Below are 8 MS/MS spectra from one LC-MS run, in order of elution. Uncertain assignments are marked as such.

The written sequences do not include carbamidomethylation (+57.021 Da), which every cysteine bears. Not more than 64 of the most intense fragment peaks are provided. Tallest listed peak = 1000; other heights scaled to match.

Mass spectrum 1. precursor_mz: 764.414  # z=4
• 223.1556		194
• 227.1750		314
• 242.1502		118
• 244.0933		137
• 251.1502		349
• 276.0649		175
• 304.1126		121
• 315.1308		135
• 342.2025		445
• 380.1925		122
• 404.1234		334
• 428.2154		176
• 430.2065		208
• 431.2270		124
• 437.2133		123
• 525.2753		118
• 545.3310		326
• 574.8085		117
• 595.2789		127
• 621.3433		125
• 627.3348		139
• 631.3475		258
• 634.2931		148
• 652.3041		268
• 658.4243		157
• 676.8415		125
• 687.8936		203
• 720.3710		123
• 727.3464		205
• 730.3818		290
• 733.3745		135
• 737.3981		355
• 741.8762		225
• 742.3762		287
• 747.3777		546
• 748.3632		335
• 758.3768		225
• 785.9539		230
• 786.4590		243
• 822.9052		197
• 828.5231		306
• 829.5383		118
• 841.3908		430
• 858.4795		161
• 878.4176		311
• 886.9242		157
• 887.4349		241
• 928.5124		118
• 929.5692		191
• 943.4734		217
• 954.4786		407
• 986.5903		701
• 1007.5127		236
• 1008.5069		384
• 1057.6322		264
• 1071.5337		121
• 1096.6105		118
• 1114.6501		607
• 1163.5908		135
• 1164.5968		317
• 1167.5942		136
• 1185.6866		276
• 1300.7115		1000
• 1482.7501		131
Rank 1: HIADLAGNKEVILPVPAFNVINGGSHAGNK via the M+2 peak
Confidence: 90%
Runners-up: none close
Ion assignments: 727.3464 = y8, 841.3908 = y9, 954.4786 = y10, 1167.5942 = y12, 1482.7501 = y15, 741.8762 = y15^2, 251.1502 = b2, 437.2133 = b4, 621.3433 = b6, 525.2753 = b10^2, 574.8085 = b11^2, 631.3475 = b12^2, 687.8936 = b13^2, 785.9539 = b15^2, 733.3745 = y15-NH3^2, 223.1556 = a2, 242.1502 = int LAG, 342.2025 = int EVI, 430.2065 = int PAFN, 742.3762 = y15^2 iso1, 786.4590 = b15^2 iso1

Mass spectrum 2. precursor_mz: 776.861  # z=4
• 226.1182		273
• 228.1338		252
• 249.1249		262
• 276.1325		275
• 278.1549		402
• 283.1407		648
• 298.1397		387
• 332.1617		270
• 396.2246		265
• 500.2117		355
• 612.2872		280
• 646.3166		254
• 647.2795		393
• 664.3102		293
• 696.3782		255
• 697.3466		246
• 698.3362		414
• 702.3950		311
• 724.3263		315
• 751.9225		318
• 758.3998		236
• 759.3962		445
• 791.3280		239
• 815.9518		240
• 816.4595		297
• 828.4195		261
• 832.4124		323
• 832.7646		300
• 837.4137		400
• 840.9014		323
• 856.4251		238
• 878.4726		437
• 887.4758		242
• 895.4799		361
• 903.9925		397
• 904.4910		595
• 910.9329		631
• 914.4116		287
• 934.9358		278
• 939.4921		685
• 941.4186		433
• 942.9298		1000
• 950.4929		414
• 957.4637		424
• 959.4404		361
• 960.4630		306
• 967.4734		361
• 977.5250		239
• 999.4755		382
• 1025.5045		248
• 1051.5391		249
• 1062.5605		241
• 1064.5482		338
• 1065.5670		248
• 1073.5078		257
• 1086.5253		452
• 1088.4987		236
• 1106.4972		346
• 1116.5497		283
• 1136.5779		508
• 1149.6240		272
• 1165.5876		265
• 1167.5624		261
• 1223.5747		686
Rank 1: APEAMFQPSFLGM[+15.9949]ESAGIHETTYNSIMK via the M+1 peak
Confidence: 98%
Runners-up: none close
Ion assignments: 278.1549 = y2, 856.4251 = y7, 957.4637 = y8, 1086.5253 = y9, 1223.5747 = y10, 612.2872 = y10^2, 697.3466 = y12^2, 840.9014 = y15^2, 914.4116 = y16^2, 942.9298 = y17^2, 999.4755 = y18^2, 298.1397 = b3, 500.2117 = b5, 647.2795 = b6, 959.4404 = b9, 1106.4972 = b10, 910.9329 = y17-CH4SO^2, 967.4734 = y18-CH4SO^2, 941.4186 = b9-H2O, 1088.4987 = b10-H2O, 332.1617 = int PSF

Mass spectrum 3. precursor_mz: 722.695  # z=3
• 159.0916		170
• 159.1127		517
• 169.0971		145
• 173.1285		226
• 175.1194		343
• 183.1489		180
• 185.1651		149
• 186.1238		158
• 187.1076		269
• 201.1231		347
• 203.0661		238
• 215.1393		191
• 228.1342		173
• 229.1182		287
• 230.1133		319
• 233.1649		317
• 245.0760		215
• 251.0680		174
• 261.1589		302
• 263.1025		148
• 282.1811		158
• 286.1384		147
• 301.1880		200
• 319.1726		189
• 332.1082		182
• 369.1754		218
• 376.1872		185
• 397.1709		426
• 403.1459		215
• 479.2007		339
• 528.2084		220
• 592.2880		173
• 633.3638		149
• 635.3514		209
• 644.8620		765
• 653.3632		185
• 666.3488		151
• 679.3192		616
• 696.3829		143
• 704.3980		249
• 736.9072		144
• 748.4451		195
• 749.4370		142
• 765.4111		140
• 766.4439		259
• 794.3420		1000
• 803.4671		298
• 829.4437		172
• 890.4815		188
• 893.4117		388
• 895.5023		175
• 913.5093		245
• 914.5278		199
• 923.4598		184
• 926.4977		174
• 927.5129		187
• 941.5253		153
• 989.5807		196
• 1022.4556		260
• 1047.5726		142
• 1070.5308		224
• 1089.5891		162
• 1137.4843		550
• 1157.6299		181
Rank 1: ENKPAIIFIDEVDSLCGSR via the M+3 peak
Confidence: 99%
Runners-up: none close
Ion assignments: 175.1194 = y1, 319.1726 = y3, 479.2007 = y4, 592.2880 = y5, 679.3192 = y6, 794.3420 = y7, 893.4117 = y8, 1022.4556 = y9, 1137.4843 = y10, 653.3632 = b6, 766.4439 = b7, 913.5093 = b8, 635.3514 = b6-H2O, 748.4451 = b7-H2O, 895.5023 = b8-H2O, 282.1811 = int PAI, 376.1872 = int FID

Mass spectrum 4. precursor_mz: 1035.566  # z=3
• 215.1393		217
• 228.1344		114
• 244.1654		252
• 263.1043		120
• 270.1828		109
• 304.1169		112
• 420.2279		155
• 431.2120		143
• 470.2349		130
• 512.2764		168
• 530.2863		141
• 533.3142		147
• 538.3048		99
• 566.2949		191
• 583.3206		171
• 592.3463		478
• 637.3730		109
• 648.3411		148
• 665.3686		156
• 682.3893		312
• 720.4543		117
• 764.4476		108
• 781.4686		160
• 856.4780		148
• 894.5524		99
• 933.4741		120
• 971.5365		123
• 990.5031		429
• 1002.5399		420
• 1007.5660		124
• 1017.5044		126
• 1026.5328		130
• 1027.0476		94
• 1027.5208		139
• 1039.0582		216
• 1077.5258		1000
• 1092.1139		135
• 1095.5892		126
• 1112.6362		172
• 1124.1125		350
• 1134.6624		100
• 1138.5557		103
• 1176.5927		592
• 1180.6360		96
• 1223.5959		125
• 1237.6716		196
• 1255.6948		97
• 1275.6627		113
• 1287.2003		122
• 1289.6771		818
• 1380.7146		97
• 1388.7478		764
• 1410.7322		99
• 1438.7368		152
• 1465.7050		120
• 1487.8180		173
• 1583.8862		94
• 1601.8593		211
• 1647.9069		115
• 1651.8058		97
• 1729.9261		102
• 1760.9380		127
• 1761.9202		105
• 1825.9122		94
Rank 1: TITDVVNIGIGGSDLGPLM[+15.9949]VTEALKPYGKK via the M+2 peak
Confidence: 85%
Runners-up: none close
Ion assignments: 592.3463 = y5, 720.4543 = y6, 1134.6624 = y10, 1647.9069 = y15, 1039.0582 = y20^2, 1095.5892 = y21^2, 1124.1125 = y22^2, 1180.6360 = y23^2, 1237.6716 = y24^2, 1287.2003 = y25^2, 215.1393 = b2, 431.2120 = b4, 530.2863 = b5, 856.4780 = b8, 1092.1139 = y22-CH4SO^2, 512.2764 = b5-H2O, 1438.7368 = b15-NH3, 228.1344 = int GIG

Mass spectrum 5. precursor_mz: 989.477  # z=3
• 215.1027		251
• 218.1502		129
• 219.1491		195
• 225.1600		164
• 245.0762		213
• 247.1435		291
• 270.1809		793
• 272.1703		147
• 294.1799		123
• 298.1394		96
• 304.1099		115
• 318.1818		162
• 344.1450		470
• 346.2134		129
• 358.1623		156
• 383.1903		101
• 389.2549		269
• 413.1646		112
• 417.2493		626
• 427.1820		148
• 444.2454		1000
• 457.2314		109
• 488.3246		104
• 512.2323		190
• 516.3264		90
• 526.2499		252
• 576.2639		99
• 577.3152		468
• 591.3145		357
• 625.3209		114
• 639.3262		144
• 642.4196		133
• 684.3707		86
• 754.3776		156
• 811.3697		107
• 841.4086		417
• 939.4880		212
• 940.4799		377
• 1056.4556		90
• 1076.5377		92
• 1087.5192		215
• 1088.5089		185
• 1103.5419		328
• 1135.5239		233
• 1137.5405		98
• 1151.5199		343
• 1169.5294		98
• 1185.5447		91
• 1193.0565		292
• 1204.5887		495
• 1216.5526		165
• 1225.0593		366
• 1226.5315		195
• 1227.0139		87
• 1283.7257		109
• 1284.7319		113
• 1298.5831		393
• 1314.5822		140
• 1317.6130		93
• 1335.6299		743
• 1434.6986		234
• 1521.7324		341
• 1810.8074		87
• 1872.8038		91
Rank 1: AVVFVPISGFHGDNMLEPSENM[+15.9949]PWFK via the M+2 peak
Confidence: 75%
Runners-up: AVVFVPISGFHGDNM[+15.9949]LEPSENMPWFK via the M+2 peak (10%)
Ion assignments for the first candidate: 294.1799 = y2, 577.3152 = y4, 1151.5199 = y9, 576.2639 = y9^2, 1810.8074 = y15, 1225.0593 = y21^2, 270.1809 = b3, 417.2493 = b4, 516.3264 = b5, 1087.5192 = y9-CH4SO, 1193.0565 = y21-CH4SO^2, 1216.5526 = y21-NH3^2, 1185.5447 = b22-H2O^2, 389.2549 = a4, 488.3246 = a5, 346.2134 = int VVF, 639.3262 = int PISGFH

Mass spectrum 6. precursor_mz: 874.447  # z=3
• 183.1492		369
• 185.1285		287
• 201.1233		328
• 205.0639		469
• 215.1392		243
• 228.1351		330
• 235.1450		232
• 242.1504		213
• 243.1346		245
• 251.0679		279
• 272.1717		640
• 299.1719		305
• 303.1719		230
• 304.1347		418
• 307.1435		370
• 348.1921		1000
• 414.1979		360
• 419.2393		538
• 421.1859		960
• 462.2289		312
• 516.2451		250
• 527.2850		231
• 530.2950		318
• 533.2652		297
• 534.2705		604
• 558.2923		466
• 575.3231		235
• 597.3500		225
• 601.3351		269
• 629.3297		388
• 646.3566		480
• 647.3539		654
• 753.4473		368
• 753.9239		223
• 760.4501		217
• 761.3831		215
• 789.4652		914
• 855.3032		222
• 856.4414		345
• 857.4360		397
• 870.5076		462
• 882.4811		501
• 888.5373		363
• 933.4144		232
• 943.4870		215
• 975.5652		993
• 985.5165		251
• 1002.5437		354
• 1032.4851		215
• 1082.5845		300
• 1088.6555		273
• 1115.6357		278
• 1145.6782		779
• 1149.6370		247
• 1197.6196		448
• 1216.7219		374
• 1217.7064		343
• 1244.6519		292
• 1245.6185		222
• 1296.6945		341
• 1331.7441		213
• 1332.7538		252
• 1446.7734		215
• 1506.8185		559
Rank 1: GM[+15.9949]VWNTDLVETLELQNLLINCK via the M+2 peak
Confidence: 99%
Runners-up: none close
Ion assignments: 307.1435 = y2, 421.1859 = y3, 534.2705 = y4, 647.3539 = y5, 760.4501 = y6, 1002.5437 = y8, 1115.6357 = y9, 1244.6519 = y10, 205.0639 = b2, 304.1347 = b3, 933.4144 = b8, 1032.4851 = b9, 985.5165 = y8-NH3

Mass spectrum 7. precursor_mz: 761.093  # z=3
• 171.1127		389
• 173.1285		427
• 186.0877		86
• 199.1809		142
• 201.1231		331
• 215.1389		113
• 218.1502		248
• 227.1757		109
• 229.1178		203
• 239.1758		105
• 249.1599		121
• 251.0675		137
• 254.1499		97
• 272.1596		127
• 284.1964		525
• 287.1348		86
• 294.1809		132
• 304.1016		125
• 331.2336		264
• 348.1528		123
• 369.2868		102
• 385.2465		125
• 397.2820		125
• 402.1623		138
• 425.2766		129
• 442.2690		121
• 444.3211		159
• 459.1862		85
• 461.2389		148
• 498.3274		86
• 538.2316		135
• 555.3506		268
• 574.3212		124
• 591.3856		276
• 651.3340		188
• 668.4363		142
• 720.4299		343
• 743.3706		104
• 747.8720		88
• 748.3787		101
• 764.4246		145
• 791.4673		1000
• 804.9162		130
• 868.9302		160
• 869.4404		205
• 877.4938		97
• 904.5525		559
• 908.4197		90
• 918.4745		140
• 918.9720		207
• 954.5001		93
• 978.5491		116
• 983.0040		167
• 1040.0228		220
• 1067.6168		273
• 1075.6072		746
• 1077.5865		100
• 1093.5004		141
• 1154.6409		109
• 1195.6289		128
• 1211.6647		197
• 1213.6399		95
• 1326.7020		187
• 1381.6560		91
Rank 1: VALITGITGQDGSYLAEFLLAK via the M+1 peak
Confidence: 99%
Runners-up: none close
Ion assignments: 218.1502 = y2, 331.2336 = y3, 444.3211 = y4, 591.3856 = y5, 720.4299 = y6, 791.4673 = y7, 904.5525 = y8, 1067.6168 = y9, 1154.6409 = y10, 1211.6647 = y11, 1326.7020 = y12, 171.1127 = b2, 284.1964 = b3, 397.2820 = b4, 498.3274 = b5, 555.3506 = b6, 668.4363 = b7, 1213.6399 = b13, 201.1231 = y2-NH3, 747.8720 = y14-NH3^2, 1195.6289 = b13-H2O, 369.2868 = a4, 186.0877 = int GQ, 199.1809 = int LI-CO, 215.1389 = int IT, 227.1757 = int LI, 254.1499 = int ITG-H2O, 272.1596 = int ITG, 287.1348 = int TGQ, 348.1528 = int AEF, 385.2465 = int LITG, 402.1623 = int TGQD, 461.2389 = int LAEF, 748.3787 = y14-NH3^2 iso1

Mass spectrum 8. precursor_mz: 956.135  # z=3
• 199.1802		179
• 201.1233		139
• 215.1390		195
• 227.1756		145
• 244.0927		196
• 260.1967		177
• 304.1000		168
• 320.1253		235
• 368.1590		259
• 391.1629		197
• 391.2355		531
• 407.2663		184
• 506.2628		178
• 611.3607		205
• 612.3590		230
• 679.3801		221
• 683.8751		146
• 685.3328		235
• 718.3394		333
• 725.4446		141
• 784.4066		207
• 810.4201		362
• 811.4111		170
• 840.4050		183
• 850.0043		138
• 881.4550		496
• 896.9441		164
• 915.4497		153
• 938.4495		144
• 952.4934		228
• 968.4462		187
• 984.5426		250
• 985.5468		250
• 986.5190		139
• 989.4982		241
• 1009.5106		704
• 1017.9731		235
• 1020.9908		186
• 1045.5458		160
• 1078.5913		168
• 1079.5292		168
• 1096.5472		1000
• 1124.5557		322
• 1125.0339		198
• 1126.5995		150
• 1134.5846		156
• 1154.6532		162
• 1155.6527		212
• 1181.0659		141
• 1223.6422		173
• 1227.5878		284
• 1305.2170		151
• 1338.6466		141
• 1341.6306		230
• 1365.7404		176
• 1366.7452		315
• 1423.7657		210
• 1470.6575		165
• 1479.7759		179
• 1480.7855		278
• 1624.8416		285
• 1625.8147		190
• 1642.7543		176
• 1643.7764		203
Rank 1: FGYVFAVSGPVVTAENMSGAAMYELVR via the M+1 peak
Confidence: 99%
Runners-up: none close
Ion assignments: 679.3801 = y5, 810.4201 = y6, 881.4550 = y7, 952.4934 = y8, 1009.5106 = y9, 1096.5472 = y10, 1227.5878 = y11, 1341.6306 = y12, 1470.6575 = y13, 1642.7543 = y15, 368.1590 = b3, 685.3328 = b6, 784.4066 = b7, 1223.6422 = b12, 1079.5292 = y10-NH3

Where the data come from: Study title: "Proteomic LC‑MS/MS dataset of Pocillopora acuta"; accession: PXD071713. Biological source: Pocillopora acuta. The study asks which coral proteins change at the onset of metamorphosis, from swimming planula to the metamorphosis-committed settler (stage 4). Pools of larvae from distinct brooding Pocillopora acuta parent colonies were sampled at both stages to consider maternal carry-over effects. Pools of 10 larvae extracted with TFA and neutralised with Tris, reduced (TCEP), alkylated (chloroacetamide), trypsin-digested and C18-desalted. NanoLC on CSH C18 with a 45 min gradient, Q Exactive HF, positive ESI, Top20 DDA. Recorded for this sample: material: whole larvae (pool of 10); time: stage 4 settler. Protease for the digest: trypsin. Acquired on Q Exactive HF with HCD.